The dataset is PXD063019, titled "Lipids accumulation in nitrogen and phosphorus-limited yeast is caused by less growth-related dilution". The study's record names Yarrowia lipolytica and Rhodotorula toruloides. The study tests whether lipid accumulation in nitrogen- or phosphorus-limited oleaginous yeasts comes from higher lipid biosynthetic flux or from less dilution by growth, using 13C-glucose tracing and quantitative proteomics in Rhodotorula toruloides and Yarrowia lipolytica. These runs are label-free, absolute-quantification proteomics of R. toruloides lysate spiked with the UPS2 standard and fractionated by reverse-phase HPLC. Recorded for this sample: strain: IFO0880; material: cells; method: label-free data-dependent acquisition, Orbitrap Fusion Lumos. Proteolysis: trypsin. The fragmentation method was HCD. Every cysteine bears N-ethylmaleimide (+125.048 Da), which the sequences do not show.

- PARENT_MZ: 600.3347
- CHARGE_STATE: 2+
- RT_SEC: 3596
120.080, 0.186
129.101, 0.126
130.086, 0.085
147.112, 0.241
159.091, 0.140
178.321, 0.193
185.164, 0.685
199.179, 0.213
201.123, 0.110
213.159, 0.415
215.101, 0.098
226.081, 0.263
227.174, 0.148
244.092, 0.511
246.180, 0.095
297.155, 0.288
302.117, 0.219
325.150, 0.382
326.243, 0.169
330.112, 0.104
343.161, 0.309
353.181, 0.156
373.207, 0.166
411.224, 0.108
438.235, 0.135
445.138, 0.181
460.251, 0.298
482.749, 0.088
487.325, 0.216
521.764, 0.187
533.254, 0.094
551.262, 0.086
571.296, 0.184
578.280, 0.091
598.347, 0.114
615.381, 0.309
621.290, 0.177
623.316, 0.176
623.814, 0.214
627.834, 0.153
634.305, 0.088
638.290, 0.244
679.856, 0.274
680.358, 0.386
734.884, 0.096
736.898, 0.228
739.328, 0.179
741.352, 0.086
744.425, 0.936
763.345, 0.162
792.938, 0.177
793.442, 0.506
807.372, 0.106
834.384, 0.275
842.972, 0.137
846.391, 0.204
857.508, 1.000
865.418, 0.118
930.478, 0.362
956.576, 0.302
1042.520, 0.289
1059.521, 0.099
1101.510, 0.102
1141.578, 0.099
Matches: {"ENVLEQLQVK": "99%"}
Modifications: none | Chemical formula: C52H90N14O18 | Theoretical neutral mass: 1198.6558 Da | Share of listed intensity explained: 34% | Cleavages seen: 7 of 9 | Precursor neutral mass: 1198.655 Da | Order not fixed by the main ion series: E1-N2, L7-Q8
Matched peaks: y1 +K 147.112; y2 +V 246.180; y4 +LQ 487.325; y5 +Q 615.381; y6 +E 744.425; y7 +L 857.508; y8 +V 956.576; b2 +EN 244.092; b3 +V 343.161; y1-H2O 129.101; y1-NH3 130.086; b2-H2O 226.081; b3-H2O 325.150; b4-H2O 438.235
Further peaks fit a co-eluting peptide: IVIILSVEPVSHHPEK, 3+, precursor 599.68. Ions: b2 213.159; b3 326.243; y3 373.207; y8 930.478; y9 1059.521